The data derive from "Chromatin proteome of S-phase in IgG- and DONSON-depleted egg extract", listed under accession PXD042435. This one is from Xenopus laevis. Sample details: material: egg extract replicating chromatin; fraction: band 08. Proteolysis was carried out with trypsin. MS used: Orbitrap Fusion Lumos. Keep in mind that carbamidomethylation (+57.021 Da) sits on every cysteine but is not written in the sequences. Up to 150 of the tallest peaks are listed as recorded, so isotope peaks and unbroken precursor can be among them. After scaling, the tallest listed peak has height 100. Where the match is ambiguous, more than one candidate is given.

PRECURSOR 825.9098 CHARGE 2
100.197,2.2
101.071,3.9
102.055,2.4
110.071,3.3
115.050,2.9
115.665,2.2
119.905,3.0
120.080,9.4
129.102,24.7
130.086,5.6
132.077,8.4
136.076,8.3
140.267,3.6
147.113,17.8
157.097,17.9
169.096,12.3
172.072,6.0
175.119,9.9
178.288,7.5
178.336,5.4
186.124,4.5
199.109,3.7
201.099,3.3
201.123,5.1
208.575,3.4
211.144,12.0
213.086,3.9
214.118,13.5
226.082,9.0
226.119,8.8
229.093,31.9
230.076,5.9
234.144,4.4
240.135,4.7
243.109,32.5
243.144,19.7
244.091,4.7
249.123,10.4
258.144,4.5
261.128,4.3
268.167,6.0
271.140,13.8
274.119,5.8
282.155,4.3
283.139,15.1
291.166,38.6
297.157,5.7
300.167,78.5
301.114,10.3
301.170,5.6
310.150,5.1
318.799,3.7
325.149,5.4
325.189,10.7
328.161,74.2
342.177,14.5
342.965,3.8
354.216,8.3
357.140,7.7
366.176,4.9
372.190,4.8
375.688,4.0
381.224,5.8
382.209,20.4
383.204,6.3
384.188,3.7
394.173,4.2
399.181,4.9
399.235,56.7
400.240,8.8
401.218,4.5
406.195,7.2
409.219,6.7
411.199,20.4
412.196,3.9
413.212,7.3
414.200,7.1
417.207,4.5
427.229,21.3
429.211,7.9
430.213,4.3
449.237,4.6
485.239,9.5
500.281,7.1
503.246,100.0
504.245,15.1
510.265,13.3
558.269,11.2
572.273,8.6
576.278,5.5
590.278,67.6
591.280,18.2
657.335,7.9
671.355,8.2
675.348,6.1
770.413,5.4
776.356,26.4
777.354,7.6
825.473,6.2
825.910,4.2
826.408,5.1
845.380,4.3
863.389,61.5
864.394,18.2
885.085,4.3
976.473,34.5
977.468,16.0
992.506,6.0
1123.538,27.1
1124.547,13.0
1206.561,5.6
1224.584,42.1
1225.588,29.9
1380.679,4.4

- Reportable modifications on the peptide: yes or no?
  No, none.

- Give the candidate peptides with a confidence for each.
  #1 VGGGGVTFLSWSPDGSK | confident

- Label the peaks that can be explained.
  115.050  int. GG
120.080  Imm-F
129.102  a2
130.086  y1-NH3
147.113  y1
157.097  b2
172.072  int. GGG
186.124  a3
201.123  int. VT
213.086  int. PD
214.118  b3
229.093  int. GGGG
234.144  y2
240.135  int. GVT-H2O
243.144  a4
249.123  int. TF
258.144  int. GVT
271.140  b4
274.119  int. SW
291.166  y3
300.167  a5
301.170  a5 M+1
310.150  b5-H2O
328.161  b5
357.140  int. SPDG
399.235  a6
400.240  a6 M+1
406.195  y4
409.219  b6-H2O
427.229  b6
449.237  int. TFLS
485.239  y5-H2O
503.246  y5
504.245  y5 M+1
510.265  b7-H2O
572.273  y6-H2O
590.278  y6
591.280  y6 M+1
657.335  b8-H2O
675.348  b8
770.413  b9-H2O
776.356  y7
777.354  y7 M+1
825.910  precursor++
826.408  precursor++ M+1
845.380  y8-H2O
863.389  y8
864.394  y8 M+1
976.473  y9
977.468  y9 M+1
1123.538  y10
1124.547  y10 M+1
1224.584  y11
1225.588  y11 M+1
1380.679  y13